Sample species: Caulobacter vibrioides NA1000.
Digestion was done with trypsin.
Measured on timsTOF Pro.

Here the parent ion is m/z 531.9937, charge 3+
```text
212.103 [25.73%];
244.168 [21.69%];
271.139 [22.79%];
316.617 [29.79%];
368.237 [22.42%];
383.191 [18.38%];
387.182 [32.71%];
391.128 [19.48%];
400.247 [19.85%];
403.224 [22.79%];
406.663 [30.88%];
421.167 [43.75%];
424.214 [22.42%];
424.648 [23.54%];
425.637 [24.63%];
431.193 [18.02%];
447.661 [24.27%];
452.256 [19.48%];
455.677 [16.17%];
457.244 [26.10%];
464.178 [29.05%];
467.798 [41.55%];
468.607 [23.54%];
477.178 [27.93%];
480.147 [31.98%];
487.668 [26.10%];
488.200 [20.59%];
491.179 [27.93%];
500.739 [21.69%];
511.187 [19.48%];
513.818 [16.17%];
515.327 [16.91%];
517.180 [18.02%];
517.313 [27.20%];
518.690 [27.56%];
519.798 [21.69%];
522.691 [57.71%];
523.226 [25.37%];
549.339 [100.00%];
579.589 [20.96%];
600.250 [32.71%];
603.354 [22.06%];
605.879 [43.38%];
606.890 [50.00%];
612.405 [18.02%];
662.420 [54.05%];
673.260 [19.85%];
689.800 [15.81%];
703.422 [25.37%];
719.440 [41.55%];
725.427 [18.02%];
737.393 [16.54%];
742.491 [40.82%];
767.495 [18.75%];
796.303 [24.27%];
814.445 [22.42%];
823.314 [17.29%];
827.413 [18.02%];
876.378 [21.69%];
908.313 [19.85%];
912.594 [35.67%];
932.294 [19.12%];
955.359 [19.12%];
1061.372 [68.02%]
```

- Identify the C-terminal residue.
  That is lysine (K).

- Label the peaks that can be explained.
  [(244.17, "y2 +PK"), (515.33, "y5 +TLG"), (742.49, "y7 +KV"), (912.59, "y9 +AV"), (513.82, "y10++ +N"), (549.34, "y11++ +A"), (605.88, "y12++ +L"), (662.42, "y13++ +I"), (719.44, "y14++ +N"), (271.14, "b3 +GVN")]

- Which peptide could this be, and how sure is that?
  GVNILANAVKVTLGPK [99%]

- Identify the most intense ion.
  The ion observed at m/z 549.339 is y11++. It represents the last 11 residues (ANAVKVTLGPK), charge 2+.

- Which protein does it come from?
  Chaperonin GroEL (groEL, B8H163), residues 19 to 34.

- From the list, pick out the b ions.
  b3.